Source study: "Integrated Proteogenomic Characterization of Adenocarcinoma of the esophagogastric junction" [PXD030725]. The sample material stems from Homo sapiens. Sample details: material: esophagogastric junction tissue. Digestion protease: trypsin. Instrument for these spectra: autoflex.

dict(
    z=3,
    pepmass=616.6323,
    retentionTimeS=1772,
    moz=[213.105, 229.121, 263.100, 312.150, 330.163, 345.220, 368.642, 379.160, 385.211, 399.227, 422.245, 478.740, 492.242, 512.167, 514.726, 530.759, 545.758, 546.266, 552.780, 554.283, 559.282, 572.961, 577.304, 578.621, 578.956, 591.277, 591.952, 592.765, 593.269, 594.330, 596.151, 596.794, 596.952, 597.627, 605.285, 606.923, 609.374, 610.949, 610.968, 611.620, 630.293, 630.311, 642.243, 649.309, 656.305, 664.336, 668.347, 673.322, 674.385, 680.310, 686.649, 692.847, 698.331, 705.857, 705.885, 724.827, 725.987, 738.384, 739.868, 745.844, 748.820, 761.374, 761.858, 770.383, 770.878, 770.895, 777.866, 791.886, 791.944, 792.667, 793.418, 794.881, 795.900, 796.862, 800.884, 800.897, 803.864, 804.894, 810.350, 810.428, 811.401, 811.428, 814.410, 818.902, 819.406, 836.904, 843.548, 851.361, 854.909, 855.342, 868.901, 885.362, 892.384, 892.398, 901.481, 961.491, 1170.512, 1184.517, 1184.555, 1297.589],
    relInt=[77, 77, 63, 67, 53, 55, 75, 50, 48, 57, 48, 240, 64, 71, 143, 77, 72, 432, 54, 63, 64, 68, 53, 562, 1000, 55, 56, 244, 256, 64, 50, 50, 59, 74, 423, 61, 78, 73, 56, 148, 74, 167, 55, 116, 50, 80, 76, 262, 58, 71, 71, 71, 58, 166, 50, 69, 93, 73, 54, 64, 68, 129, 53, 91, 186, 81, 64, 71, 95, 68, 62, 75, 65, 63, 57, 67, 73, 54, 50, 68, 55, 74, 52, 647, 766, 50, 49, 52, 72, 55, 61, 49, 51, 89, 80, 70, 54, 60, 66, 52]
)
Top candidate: NPPELIGVHC[Carbamidomethyl]THGFNR (99%)
PTMs: carbamidomethylation on C10
Elemental formula: C80H122N26O23S
Explained intensity: 41%
Bonds covered: 9 of 15
From protein: mRNA-capping enzyme (RNGTT, O60942)
Protein positions: 117-132
Residues the ladder does not order: G7-V8, H9-C10, H12-R16
Peaks accounted for: 514.73 [y8 2+], 559.28 [b10 2+], 578.62 [y15 3+], 578.96 [y15 3+ iso1], 592.77 [y10 2+], 593.27 [y10 2+ iso1], 610.97 [p-NH3 3+], 630.31 [y5], 649.31 [y11 2+], 698.33 [b13-NH3 2+], 705.86 [y12 2+], 761.37 [y13-H2O 2+], 761.86 [y13-NH3 2+], 770.38 [y13 2+], 818.90 [y14 2+], 819.41 [y14 2+ iso1], 1184.56 [y10]